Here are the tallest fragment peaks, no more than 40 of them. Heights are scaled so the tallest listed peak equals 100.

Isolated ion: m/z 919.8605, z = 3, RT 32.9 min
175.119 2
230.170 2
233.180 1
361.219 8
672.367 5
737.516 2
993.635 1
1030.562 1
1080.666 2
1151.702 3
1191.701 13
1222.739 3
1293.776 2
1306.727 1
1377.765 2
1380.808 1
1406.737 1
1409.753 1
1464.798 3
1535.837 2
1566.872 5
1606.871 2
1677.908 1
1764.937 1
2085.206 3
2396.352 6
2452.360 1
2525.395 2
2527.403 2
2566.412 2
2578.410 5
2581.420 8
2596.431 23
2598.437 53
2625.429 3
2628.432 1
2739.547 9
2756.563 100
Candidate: [+304.2071]-K[+304.2071]QQSAAASADSK[+304.2071]PVDVSR (confidence 99%)
Elemental formula: C99[13C]21H204N28[15N]6O38 | Precursor mass error: -0.2 ppm | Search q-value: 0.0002 | Measured neutral mass: 2756.560 Da
Marked peaks: y1 175.12 | y3 361.22 | y6 672.37 | b1 737.52 | b3 993.64 | b4 1080.67 | b5 1151.70 | y8 1191.70 | b6 1222.74 | b7 1293.78 | y9 1306.73 | y10 1377.77 | b8 1380.81 | y11 1464.80 | y12 1535.84 | b10 1566.87 | y13 1606.87 | y14 1677.91 | y15 1764.94 | b17-17 2566.41

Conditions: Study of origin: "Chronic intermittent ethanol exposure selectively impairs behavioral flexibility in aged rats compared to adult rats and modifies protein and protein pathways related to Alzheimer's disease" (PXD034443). The origin of the sample is Rattus norvegicus. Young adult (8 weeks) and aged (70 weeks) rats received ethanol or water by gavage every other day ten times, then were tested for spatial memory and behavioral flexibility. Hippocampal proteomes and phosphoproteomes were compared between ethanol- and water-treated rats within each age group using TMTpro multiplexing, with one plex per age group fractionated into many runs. Sample conditions: material: hippocampus; time: aged (70 weeks old at start); tmt mix: ethanol gavage and water gavage rats; fraction: 8. The proteins underwent trypsin digestion. Source instrument: Q Exactive HF.